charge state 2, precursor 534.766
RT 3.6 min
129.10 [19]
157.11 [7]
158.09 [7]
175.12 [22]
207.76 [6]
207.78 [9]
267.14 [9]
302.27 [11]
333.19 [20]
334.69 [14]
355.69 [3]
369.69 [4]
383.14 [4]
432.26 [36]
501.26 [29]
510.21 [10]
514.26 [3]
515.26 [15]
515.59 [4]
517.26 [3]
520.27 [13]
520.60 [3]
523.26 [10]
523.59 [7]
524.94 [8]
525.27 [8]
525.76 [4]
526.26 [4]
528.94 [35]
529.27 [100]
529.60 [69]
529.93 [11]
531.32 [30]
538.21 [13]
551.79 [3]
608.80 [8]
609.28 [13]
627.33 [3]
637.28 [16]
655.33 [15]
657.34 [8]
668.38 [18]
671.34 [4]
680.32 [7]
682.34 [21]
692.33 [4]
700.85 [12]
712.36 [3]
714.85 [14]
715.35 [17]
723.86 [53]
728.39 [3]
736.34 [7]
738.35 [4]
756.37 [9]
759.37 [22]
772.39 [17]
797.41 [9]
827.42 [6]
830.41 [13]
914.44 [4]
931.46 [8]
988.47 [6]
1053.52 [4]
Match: C(+39.99)KEHVVGTR, likely
Observed mass: 1067.517 Da
Marked peaks:
y1-H2O: 157.11
y1-NH3: 158.09
y1: 175.12
y3: 333.19
y6 2+: 334.69
b3-H2O: 383.14
y4: 432.26
a4: 510.21
parent-H2O 2+: 525.76
parent-H2O 2+ M+1: 526.26
y5: 531.32
b4: 538.21
a5: 609.28
b5: 637.28
y6: 668.38
b6: 736.34

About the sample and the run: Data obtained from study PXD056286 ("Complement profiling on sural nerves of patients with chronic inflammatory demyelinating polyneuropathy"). organism=Homo sapiens. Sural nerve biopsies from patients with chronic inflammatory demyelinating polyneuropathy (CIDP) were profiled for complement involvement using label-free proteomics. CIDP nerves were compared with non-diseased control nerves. Recorded for this sample: material: sural nerve. Digestion: trypsin. Acquisition: HCD on Q Exactive HF.